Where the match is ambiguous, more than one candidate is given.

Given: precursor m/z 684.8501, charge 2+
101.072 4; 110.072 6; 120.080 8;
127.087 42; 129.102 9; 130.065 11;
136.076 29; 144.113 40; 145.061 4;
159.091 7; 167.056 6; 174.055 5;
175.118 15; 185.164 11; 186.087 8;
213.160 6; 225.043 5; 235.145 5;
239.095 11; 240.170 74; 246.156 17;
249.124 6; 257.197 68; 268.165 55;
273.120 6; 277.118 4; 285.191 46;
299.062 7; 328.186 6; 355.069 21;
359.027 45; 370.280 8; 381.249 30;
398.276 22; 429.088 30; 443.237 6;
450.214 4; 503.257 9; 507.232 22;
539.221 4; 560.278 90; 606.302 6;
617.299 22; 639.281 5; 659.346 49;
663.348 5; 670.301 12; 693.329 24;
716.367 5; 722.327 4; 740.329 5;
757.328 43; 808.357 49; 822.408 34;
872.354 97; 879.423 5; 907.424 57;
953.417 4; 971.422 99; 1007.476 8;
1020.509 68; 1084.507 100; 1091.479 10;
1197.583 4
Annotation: 175.118: y1 +R | 246.156: y2 +A | 450.214: y4 +GM[+15.9949] | 507.232: y5 +G | 670.301: y6 +Y | 757.328: y7 +S | 872.354: y8 +D | 971.422: y9 +V | 1084.507: y10 +I | 1197.583: y11 +I | 285.191: b2 +K[+43.0058]I | 398.276: b3 +I | 443.237: y5-CH4SO | 606.302: y6-CH4SO | 693.329: y7-CH4SO | 808.357: y8-CH4SO | 907.424: y9-CH4SO | 953.417: y9-H2O | 1020.509: y10-CH4SO | 268.165: b2-NH3 | 381.249: b3-NH3 | 144.113: a1 | 257.197: a2 | 370.280: a3 | 185.164: int IV-CO | 213.160: int IV | 328.186: int IVD | 136.076: imm. Y
Best candidate: K[+43.0058]IIVDSYGGM[+15.9949]AR (prob. 85%)
Modified residues: carbamylation on K1 and oxidation on M10; Formula: C58H97N17O19S; Theoretical neutral mass: 1367.6867 Da; Protein match: S-adenosylmethionine synthase (metK, Q9I5Z0); Species: Pseudomonas aeruginosa; Measured neutral mass: 1367.686 Da; Order taken from the database: G9-M10

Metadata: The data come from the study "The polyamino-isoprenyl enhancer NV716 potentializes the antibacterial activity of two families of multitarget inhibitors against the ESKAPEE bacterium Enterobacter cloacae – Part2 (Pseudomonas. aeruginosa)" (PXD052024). organism=Pseudomonas aeruginosa BWHPSA046. The sample: strain: PAO1; material: total cell lysate; extract: streptavidin enrichment of desthiobiotin-clicked proteins. Enzyme used for proteolysis: trypsin. Spectra from Q Exactive Plus. Fragment peaks have been charge-reduced to 1+ wherever their charge could be determined.